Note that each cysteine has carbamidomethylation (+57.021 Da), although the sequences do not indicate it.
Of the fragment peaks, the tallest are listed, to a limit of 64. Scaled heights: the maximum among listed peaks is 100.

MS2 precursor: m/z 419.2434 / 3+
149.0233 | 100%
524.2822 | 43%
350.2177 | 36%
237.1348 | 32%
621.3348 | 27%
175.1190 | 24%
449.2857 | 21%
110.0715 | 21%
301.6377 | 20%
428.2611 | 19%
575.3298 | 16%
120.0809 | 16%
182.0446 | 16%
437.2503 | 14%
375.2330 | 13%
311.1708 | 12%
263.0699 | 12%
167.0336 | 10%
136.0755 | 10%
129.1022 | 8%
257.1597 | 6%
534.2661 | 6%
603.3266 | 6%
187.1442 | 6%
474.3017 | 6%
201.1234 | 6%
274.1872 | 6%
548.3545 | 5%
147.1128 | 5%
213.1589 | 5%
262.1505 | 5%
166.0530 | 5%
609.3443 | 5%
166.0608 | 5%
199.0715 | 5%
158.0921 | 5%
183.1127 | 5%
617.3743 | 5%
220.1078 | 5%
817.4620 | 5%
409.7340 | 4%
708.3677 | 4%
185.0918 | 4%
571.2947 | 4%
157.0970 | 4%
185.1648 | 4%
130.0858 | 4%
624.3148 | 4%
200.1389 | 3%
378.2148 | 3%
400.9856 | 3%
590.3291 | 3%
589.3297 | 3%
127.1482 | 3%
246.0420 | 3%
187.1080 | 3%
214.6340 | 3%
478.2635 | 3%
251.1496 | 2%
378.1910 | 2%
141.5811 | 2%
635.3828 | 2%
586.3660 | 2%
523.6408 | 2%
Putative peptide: VHIVVSPSYVR
Assignment confidence: confident, 99%
Mods: none
Precursor error: -0.1 ppm
Bond coverage: 9 of 10
Assigned peaks:
  110.0715 immonium H
  136.0755 immonium Y
  157.0970 int. SP-CO
  158.0921 y1-NH3
  175.1190 y1
  185.0918 int. SP
  185.1648 int. IV-CO
  187.1080 int. VS
  213.1589 int. IV
  237.1348 b2
  251.1496 int. HI
  257.1597 y2-NH3
  274.1872 y2
  311.1708 y5(2+)
  350.2177 b3
  437.2503 y3
  449.2857 b4
  524.2822 y4
  548.3545 b5
  603.3266 y5-H2O
  617.3743 b6-H2O
  621.3348 y5
  635.3828 b6
  708.3677 y6

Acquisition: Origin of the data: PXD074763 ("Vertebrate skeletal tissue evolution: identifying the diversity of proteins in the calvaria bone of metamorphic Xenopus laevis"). The analysed material came from Xenopus laevis. The study characterises the protein composition of calvaria (frontoparietal) bone from metamorphic Xenopus laevis tadpoles, to compare variation between sister proteins produced by gene duplication. Bone matrix proteins were extracted sequentially with guanidine (E1) and then EDTA (E2) and analysed by shotgun proteomics. Recorded for this sample: material: calvaria bone (frontoparietal); time: stage NF60 (metamorphic tadpole). The enzyme used for digestion was trypsin. Recorded on Q Exactive HF-X. The peak lists were processed by MaxQuant, which moves fragments of known charge to their 1+ m/z.